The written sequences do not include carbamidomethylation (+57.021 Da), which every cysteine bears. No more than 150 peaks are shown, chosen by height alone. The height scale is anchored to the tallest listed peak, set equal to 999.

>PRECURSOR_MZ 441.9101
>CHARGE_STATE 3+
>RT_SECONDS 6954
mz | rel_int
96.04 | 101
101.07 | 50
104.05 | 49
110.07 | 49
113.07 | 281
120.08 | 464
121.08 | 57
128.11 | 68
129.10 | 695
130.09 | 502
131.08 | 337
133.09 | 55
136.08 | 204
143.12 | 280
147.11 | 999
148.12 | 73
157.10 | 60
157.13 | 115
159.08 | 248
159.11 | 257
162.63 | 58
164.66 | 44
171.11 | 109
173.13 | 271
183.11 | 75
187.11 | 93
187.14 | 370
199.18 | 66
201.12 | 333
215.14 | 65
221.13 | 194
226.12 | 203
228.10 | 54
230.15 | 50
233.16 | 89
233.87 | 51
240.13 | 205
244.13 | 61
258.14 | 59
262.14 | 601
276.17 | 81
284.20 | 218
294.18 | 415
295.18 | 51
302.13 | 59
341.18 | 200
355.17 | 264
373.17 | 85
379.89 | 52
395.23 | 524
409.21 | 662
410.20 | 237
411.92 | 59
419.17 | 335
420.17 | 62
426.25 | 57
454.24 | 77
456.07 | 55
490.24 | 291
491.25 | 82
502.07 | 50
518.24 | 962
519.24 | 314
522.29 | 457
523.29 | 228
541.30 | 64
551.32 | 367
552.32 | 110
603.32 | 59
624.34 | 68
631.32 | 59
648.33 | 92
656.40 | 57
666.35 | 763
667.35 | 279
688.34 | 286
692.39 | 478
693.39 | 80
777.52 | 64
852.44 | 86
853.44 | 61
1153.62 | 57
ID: GTVTLSVDGVTFK
Reliability: 99%
Alternatives: nothing close
PTMs: none
Monoisotopic mass: 1322.7082 Da
Mass error: +0.2 ppm
Bonds covered: 8 of 12
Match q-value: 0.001
From protein: Protein VdlD (vdlD, P0A0Q7)
Protein positions: 65-77
Ion assignments:
120.08,imm. F
121.08,imm. F isotope
129.10,y1-H2O
130.09,y1-NH3
131.08,a2
147.11,y1
148.12,y1 isotope
159.08,b2
230.15,a3
240.13,b3-H2O
258.14,b3
276.17,y2-H2O
294.18,y2
295.18,y2 isotope
341.18,b4-H2O
373.17,int(DGVT)
395.23,y3
541.30,b6-H2O
551.32,y5
552.32,y5 isotope
648.33,y6-H2O
666.35,y6
667.35,y6 isotope
852.44,y8
853.44,y8 isotope

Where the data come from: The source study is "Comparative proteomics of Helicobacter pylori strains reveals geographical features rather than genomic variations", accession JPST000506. Conditions of this sample: organism: Helicobacter pylori. Protein digestion was performed with trypsin.